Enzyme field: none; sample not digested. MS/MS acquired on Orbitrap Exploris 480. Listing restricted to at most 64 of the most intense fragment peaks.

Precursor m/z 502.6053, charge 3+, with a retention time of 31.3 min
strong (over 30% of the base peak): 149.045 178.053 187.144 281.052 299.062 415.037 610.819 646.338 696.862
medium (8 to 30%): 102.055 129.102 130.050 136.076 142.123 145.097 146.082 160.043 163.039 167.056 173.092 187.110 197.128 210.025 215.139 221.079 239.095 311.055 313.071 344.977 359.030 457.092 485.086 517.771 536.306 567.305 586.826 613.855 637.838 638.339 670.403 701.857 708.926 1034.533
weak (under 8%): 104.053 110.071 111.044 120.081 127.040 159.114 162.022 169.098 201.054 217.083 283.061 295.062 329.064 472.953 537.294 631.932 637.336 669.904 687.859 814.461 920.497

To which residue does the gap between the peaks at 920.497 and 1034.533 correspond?
The observed gap, 114.036, agrees with the residue mass of asparagine (N), 114.043.

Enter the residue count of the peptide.
14 residues long.

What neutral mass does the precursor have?
1504.794 Da, calculated as (m/z − 1.00728) × 3.

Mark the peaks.
221.079 is y(2) | 920.497 is y(8) | 1034.533 is y(9) | 517.771 is y(9)(2+) | 567.305 is y(10)(2+) | 610.819 is y(11)(2+) | 646.338 is y(12)(2+) | 696.862 is y(13)(2+) | 215.139 is b(2) | 537.294 is b(10)(2+) | 637.336 is y(12)-18(2+) | 687.859 is y(13)-18(2+) | 197.128 is b(2)-18 | 187.144 is a(2) | 637.838 is y(12)-18(2+) 13C | 638.339 is y(12)-18(2+) 13C2

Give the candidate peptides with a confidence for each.
ITASVNC(cam)AKKIVSD - confident

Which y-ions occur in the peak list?
y2, y8, y9, y10, y11, y12 and y13.

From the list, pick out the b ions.
b2 and b10.

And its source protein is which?
Lysozyme C (LYZ, P00698, Gallus gallus), residues 106 to 119.

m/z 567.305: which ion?
The ion y(10)(2+) gives the peak at m/z 567.305; it corresponds to the last 10 residues (VNCAKKIVSD), charge 2+.